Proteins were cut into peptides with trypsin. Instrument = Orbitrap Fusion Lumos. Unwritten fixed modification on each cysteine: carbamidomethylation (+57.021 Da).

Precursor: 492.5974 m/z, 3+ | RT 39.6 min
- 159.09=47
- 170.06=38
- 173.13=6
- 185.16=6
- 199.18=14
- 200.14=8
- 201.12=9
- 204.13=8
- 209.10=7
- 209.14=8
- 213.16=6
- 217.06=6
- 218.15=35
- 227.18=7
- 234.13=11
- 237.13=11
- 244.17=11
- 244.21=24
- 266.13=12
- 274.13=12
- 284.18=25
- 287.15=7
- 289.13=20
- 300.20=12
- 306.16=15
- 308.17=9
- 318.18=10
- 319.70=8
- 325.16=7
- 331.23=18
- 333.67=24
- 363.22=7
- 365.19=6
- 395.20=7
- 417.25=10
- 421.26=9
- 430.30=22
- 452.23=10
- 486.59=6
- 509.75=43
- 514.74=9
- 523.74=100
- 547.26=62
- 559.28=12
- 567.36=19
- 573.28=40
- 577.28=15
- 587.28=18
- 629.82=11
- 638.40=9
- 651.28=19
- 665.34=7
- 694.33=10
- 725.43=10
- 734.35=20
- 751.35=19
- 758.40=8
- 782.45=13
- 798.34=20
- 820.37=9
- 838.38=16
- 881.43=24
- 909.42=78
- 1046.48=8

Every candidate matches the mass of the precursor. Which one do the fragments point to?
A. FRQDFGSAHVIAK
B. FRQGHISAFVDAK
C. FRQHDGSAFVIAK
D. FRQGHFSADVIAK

A, i.e. FRQDFGSAHVIAK.

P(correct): 0.99
Labelled peaks: y2 218.15, y3 331.23, y4 430.30, y5 567.36, y5^2 284.18, y6 638.40, y6^2 319.70, y7 725.43, y7^2 363.22, y8 782.45, b4 547.26, b4^2 274.13, b5 694.33, b6 751.35, b7 838.38, b8 909.42, b9 1046.48, b9^2 523.74, b10^2 573.28, b11^2 629.82, b12^2 665.34, y2-18 200.14, y2-17 201.12, b2-17 287.15, b7-18 820.37, b9-18^2 514.74, a8 881.43, parent-18^3 486.59, internal VI-28 185.16, internal AH 209.10, internal HV-28 209.14, internal VI 213.16, internal HV 237.13, internal AHV 308.17, internal SAHV 395.20, internal AHVI 421.26